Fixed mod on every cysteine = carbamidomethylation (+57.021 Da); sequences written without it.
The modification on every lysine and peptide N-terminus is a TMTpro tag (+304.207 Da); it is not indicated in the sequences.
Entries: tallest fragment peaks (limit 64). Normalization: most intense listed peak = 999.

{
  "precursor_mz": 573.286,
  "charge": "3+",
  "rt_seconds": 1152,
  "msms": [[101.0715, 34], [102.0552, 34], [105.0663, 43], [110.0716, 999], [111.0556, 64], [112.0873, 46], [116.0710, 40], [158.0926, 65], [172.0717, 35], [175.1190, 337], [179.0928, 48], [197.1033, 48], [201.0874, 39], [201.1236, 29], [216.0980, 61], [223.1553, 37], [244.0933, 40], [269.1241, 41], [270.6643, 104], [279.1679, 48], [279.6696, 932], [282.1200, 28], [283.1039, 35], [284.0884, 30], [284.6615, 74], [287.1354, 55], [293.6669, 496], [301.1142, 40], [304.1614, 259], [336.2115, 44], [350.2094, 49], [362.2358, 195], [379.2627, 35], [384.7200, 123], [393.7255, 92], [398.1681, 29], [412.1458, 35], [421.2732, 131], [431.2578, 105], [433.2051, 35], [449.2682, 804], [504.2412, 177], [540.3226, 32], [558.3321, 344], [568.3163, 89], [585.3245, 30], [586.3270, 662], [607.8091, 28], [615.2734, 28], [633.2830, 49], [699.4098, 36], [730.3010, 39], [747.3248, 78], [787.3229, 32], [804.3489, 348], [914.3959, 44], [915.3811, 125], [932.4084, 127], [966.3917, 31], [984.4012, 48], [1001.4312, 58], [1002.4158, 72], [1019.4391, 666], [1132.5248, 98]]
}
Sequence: GSHISQGNEAEER
Probability: 99%
Lower-ranked matches: none
PTMs: only the fixed ones | Bond coverage: 12 of 12 | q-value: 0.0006 | Organism: Homo sapiens
Peak labels:
- 110.0716: imm H
- 449.2682: b2
- 1019.4391: y9
- 586.3270: b3
- 293.6669: b3^2+
- 804.3489: y7
- 558.3321: a3
- 175.1190: y1
- 304.1614: y2
- 362.2358: b1
- 504.2412: y4
- 421.2732: a2
- 932.4084: y8
- 915.3811: y8-NH3
- 384.7200: b5-H2O^2+
- 431.2578: b2-H2O
- 1132.5248: y10
- 393.7255: b5^2+
- 568.3163: b3-H2O
- 747.3248: y6
- 284.6615: b3-H2O^2+
- 1002.4158: y9-NH3
- 158.0926: y1-NH3
- 216.0980: int SQ
- 1001.4312: y9-H2O
- 287.1354: y2-NH3
- 633.2830: y5
- 350.2094: b4^2+
- 112.0873: imm R-NH3
- 914.3959: y8-H2O
- 301.1142: int GNE
- 244.0933: int NE
- 201.0874: int EA
- 730.3010: y6-NH3
- 699.4098: b4
- 283.1039: int GNE-H2O
- 433.2051: y3
- 172.0717: int GN
- 101.0715: imm Q
- 102.0552: imm E
- 787.3229: y7-NH3
- 201.1236: int IS
- 615.2734: y5-H2O
- 607.8091: b9^2+

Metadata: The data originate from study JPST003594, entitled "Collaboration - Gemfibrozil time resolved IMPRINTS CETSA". Species of origin: Homo sapiens. Sample details: strain: PC3; fraction: 18. enzyme=trypsin. Precursors were fragmented using HCD; instrument: Q Exactive.